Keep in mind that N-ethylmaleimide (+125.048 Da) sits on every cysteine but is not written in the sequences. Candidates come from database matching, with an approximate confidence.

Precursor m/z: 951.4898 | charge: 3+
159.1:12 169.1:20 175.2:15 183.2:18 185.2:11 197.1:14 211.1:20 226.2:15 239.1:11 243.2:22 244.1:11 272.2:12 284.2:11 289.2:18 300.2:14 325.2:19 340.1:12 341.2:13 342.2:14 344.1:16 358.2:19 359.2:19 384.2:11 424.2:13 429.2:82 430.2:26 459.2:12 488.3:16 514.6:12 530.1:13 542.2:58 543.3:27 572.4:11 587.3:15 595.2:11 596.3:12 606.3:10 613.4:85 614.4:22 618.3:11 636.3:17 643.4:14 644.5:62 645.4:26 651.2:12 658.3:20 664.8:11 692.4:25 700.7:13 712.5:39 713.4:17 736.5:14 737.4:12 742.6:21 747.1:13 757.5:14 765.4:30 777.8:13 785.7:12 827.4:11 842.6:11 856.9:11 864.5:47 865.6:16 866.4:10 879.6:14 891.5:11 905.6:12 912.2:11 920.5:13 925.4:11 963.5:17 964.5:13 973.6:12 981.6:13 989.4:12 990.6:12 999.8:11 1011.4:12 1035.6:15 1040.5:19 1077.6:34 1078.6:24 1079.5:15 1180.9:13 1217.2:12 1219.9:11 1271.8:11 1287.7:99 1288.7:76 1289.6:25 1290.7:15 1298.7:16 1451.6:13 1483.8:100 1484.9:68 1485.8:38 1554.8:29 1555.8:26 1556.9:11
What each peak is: 1483.8 -> y14, 1287.7 -> y12, 613.4 -> b6, 429.2 -> b4, 1288.7 -> y12 iso1, 1484.9 -> y14 iso1, 644.5 -> y12++, 542.2 -> b5, 864.5 -> y8, 712.5 -> b7, 1077.6 -> y10, 765.4 -> y7, 1554.8 -> y15, 543.3 -> b5 iso1, 1555.8 -> y15 iso1, 1078.6 -> y10 iso1, 614.4 -> b6 iso1, 243.2 -> b2, 742.6 -> y14++, 358.2 -> b3, 713.4 -> b7 iso1, 963.5 -> y9, 636.3 -> y6, 1298.7 -> b12, 865.6 -> y8 iso1, 175.2 -> y1, 1035.6 -> b20-H2O++, 879.6 -> b17-H2O++, 964.5 -> y9 iso1, 891.5 -> y17++, 827.4 -> y16++
Sequence: (+42.01)-LSDALAVEDDQVAPVPLNVVETSSSVR
Assignment confidence: probable, 90%
Close rivals: none close
PTMs: acetylation on the N-terminus
Molecular formula: C122H202N32O46
Theoretical neutral mass: 2851.4451 Da
Error: +0.9 ppm
Backbone bonds with an ion: 17 of 26
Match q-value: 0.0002
Taxon: Homo sapiens
Precursor neutral mass: 2851.448 Da

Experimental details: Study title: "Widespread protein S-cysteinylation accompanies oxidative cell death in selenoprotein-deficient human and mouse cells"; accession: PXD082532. The study's record names Homo sapiens and Mus musculus. The sample: extract: in-gel tryptic digest. Digestion: trypsin. For these measurements the instrument was Orbitrap Fusion Lumos and fragmentation was done by HCD. Fragment masses are of low resolution, good to about 0.5 m/z.